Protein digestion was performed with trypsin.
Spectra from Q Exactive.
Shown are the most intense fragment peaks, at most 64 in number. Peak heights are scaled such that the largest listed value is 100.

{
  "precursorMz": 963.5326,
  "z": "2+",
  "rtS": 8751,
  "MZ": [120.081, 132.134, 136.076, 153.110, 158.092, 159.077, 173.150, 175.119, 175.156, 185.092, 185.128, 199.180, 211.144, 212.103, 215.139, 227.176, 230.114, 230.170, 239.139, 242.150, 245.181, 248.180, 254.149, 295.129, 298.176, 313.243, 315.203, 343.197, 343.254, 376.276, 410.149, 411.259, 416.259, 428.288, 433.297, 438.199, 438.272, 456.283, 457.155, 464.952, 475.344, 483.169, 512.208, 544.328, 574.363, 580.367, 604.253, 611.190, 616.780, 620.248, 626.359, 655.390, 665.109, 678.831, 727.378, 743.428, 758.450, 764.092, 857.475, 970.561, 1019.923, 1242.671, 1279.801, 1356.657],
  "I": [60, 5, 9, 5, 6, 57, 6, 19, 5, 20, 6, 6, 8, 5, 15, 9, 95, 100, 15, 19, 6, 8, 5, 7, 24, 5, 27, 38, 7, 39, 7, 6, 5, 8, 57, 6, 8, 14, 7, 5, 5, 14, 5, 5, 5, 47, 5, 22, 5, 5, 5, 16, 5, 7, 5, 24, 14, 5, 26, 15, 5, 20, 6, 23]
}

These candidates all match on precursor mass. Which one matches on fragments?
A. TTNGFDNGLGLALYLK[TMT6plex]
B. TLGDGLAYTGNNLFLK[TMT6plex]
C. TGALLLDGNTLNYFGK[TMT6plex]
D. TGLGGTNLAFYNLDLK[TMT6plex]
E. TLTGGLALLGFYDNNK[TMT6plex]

Option C: TGALLLDGNTLNYFGK[TMT6plex]. Counting the matched b and y ions gives 1 for A, 2 for B, 11 for C, 2 for D and 2 for E.

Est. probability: 0.99
Annotation:
F immonium: 120.081
Y immonium: 136.076
b2+: 159.077
int(AL): 185.128
int(LL-CO): 199.180
b3-H2O+: 212.103
int(TL): 215.139
int(LL): 227.176
b3+: 230.114
intact tag: 230.170
int(GAL): 242.150
a4+: 315.203
b4+: 343.197
y1+: 376.276
a5+: 428.288
y2+: 433.297
b5-H2O+: 438.272
b5+: 456.283
y3+: 580.367
y11-NH3++: 727.378
y4+: 743.428
y5+: 857.475
y6+: 970.561
y9+: 1242.671